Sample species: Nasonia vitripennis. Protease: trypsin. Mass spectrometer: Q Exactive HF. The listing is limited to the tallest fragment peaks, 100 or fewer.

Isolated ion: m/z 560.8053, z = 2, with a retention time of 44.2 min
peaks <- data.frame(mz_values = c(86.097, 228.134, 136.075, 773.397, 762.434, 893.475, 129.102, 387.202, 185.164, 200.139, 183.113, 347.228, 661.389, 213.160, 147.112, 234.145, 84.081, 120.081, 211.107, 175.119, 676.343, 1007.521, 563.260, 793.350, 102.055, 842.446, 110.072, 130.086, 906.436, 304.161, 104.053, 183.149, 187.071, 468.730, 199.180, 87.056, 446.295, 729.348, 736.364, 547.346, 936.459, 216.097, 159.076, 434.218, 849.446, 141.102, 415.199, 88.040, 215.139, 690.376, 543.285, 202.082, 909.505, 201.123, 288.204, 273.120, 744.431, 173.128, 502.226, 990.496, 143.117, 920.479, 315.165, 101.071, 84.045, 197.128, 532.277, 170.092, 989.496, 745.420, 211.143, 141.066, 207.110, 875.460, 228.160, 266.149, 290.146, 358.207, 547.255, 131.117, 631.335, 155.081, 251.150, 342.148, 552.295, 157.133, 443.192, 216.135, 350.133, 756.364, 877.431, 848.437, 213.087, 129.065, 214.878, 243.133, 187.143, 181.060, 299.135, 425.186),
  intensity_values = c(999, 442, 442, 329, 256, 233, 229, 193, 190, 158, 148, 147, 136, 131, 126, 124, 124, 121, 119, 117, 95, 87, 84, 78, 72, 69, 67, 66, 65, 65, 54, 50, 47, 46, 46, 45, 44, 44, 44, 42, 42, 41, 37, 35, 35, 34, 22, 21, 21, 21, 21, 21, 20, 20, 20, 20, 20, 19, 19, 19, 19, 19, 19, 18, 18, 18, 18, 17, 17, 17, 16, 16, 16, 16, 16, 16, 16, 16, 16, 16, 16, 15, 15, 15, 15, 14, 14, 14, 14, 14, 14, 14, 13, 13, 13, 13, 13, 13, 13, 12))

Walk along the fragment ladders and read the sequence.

In neutral form, the 2+ precursor at m/z 560.8053 has a mass of 1119.596 Da.

The y-ion series, read from the C-terminus, with a start of 19.018 (water plus a proton):
y1 147.112: +128.094 = K
y2 234.145: +87.033 = S
y3 347.228: +113.083 = L/I
y4 446.295: +99.067 = V
y5 547.346: +101.051 = T
y6 661.389: +114.043 = N
y7 762.434: +101.045 = T
y8 893.475: +131.041 = M
y9 1007.521: +114.046 = N
End of the y ladder to MH+: 113.08 = L/I

For the matched peptide, LNMTNTVLSK, the calculated mass is 1119.596 Da. The masses do not tell L from I, so that choice is not read from the ladders.

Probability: 99%
Peaks accounted for: 147.11 y1; 234.15 y2; 347.23 y3; 446.30 y4; 547.35 y5; 661.39 y6; 762.43 y7; 893.48 y8; 1007.52 y9; 228.13 b2; 129.10 y1-H2O; 130.09 y1-NH3; 216.14 y2-H2O; 744.43 y7-H2O; 875.46 y8-H2O; 990.50 y9-NH3; 211.11 b2-NH3; 342.15 b3-NH3; 443.19 b4-NH3; 756.36 b7-H2O; 200.14 a2; 552.30 prec-NH3^2+; 173.13 int TV-CO; 183.11 int TV-H2O; 185.16 int VL-CO; 201.12 int TV; 213.16 int VL; 216.10 int TN; 315.17 int NTV; 84.08 imm(K-NH3); 86.10 imm(L/I); 87.06 imm(N); 104.05 imm(M)
Another precursor seems to contribute: GEYPLEC[Carbamidomethyl]VR/2 at m/z 561.77, with 175.12 y1; 187.07 b2; 350.13 b3; 434.22 y3; 563.26 y4; 676.34 y5; 773.40 y6; 936.46 y7